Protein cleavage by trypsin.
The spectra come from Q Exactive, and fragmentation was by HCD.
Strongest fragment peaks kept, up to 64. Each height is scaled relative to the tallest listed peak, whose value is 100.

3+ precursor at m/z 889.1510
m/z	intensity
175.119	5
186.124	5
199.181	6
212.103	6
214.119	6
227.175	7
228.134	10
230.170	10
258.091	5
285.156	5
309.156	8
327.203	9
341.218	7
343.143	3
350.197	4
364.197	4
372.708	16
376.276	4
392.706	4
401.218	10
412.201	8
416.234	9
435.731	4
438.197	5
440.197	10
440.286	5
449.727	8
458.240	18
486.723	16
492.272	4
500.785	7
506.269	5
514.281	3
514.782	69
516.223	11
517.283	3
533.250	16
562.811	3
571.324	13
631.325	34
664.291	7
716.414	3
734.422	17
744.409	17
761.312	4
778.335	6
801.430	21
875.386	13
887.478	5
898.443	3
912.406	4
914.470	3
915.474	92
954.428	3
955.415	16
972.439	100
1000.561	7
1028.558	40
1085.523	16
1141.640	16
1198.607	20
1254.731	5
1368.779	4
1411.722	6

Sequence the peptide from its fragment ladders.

The precursor ion at m/z 889.1510 carries charge 3+, so its neutral mass is 2664.431 Da.

The y ladder begins at 19.018 (water plus a proton) and is read from the C-terminus:
y1 175.119: +156.101 = R
y 533.250: +358.131 = residues not identified by this step
y 664.291: +131.041 = M
y 778.335: +114.044 = N
y 875.386: +97.051 = P
y 972.439: +97.053 = P
y 1085.523: +113.084 = L/I
y 1198.607: +113.084 = L/I
y 1411.722: +213.115 = maybe G + R, or N + V; order not shown
Taking the last y ion from MH+ leaves 1253.72 = residues not identified by this step

In the b series, reading runs from the N-terminus and begins at a proton (1.007):
b 416.234: +415.227 = maybe W, or A + D, or E + G, after taking off the terminal +229.16; order not shown
b 517.283: +101.049 = T
b 631.325: +114.042 = N
b 744.409: +113.084 = L/I
b 801.430: +57.021 = G
b 915.474: +114.044 = N
b 1028.558: +113.084 = L/I
b 1141.640: +113.082 = L/I
b 1254.731: +113.091 = L/I
b 1368.779: +114.048 = N

Joining the ladders at b 1368.779 and y 1198.607: 99.06 = V

Reading, N- to C-terminus: [415.227]TNLGNLLLNVLLPPNM[358.131]R (unresolved stretches are given as masses). L is written for L/I.

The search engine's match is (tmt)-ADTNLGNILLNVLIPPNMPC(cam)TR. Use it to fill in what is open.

415.227: (tmt)-AD, 415.227 by calculation
358.131: PC(cam)T, 358.131 by calculation
Peptide mass: 2664.429 Da (calculated).

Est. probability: 99%
Explained peaks: {"175.12": "y1", "186.12": "NV-CO internal", "199.18": "IL-CO internal", "212.10": "PN internal", "214.12": "NV internal", "227.18": "IL internal", "228.13": "NL internal", "230.17": "tag ion", "258.09": "PC(cam) internal", "285.16": "NLG internal", "309.16": "PPN internal", "327.20": "LNV internal", "341.22": "NIL internal", "343.14": "PNM internal", "416.23": "b2", "438.20": "y7^2", "440.20": "PPNM internal", "440.29": "LLNV internal", "486.72": "y8^2", "516.22": "y4-NH3", "517.28": "b3", "533.25": "y4", "631.33": "b4", "664.29": "y5", "716.41": "a5", "744.41": "b5", "761.31": "y6-NH3", "778.34": "y6", "801.43": "b6", "875.39": "y7", "887.48": "a7", "898.44": "b7-NH3", "915.47": "b7", "954.43": "y8-H2O", "955.42": "y8-NH3", "972.44": "y8", "1000.56": "a8", "1028.56": "b8", "1085.52": "y9", "1141.64": "b9", "1198.61": "y10", "1254.73": "b10", "1368.78": "b11", "1411.72": "y12"}